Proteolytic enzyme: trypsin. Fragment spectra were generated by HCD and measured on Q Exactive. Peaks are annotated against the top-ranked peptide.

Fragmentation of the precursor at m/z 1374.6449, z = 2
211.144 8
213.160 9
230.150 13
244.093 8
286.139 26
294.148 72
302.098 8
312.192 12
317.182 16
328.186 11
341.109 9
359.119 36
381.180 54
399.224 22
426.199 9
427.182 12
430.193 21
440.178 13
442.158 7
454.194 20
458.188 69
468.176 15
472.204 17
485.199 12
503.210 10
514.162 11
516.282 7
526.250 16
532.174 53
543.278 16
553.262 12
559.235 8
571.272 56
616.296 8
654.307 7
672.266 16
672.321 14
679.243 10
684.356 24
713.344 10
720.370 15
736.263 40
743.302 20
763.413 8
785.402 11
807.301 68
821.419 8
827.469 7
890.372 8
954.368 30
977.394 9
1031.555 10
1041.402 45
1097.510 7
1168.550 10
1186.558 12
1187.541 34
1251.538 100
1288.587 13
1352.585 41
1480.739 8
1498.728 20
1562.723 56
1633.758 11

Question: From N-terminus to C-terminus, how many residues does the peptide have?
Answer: The peptide is 27 residues long.

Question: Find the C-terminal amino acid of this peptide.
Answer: Lysine, written K.

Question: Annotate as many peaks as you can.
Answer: {"y11": 1251.538, "y2": 294.148, "b5": 458.188, "y7": 807.301, "b6": 571.272, "y14": 1562.723, "y3": 381.180, "y4": 532.174, "y9": 1041.402, "y12": 1352.585, "y6": 736.263, "b4": 359.119, "y11-CH4SO": 1187.541, "y8": 954.368, "int(ADV)": 286.139, "b7": 684.356, "int(ADVI)": 399.224, "a5": 430.193, "y14-CH4SO": 1498.728, "y7-CH4SO": 743.302, "y3-CH4SO": 317.182, "y6-CH4SO": 672.266, "a6": 543.278, "y4-CH4SO": 468.176, "y12-CH4SO": 1288.587, "y2-CH4SO": 230.150, "b5-H2O": 440.178, "int(PIT)": 312.192, "b6-H2O": 553.262, "b13": 1186.558, "int(DVI)": 328.186, "y15": 1633.758, "y4-H2O": 514.162, "b8": 785.402, "y5": 679.243, "b13-H2O": 1168.550, "int(VI)": 213.160, "b4-H2O": 341.109, "int(DAD)": 302.098, "y8-CH4SO": 890.372, "b3": 244.093, "int(PI)": 211.144, "int(PLSFA)": 516.282, "b12-H2O": 1097.510}

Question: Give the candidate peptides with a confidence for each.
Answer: {"GDADVIITGGSEAPITPLSFAGFC[Trioxidation]SM[Oxidation]K": "fairly confident"}